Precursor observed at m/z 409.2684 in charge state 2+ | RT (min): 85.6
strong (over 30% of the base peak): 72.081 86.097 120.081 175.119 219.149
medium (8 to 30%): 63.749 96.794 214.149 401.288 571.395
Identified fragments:
| m/z | ion |
|---|---|
| 72.08 | Imm-V |
| 86.10 | Imm-L/I |
| 120.08 | Imm-F |
| 175.12 | y1 |
| 219.15 | a2 |
| 401.29 | y3 |
| 571.40 | y5 |
ID: VFGLILR
Confidence: 90%
Modified residues: none; Molecular formula: C40H68N10O8; Monoisotopic mass: 816.5222 Da; Error: +0.1 ppm; Backbone bonds with an ion: 3 of 6; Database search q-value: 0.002; Measured neutral mass: 816.522 Da; Order not shown by the fragments: V1-F2, G3-L4

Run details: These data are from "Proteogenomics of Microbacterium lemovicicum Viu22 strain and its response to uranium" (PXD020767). Origin (species): Microbacterium sp. LEw-1055. Digestion enzyme: trypsin. MS/MS acquired on Q Exactive HF.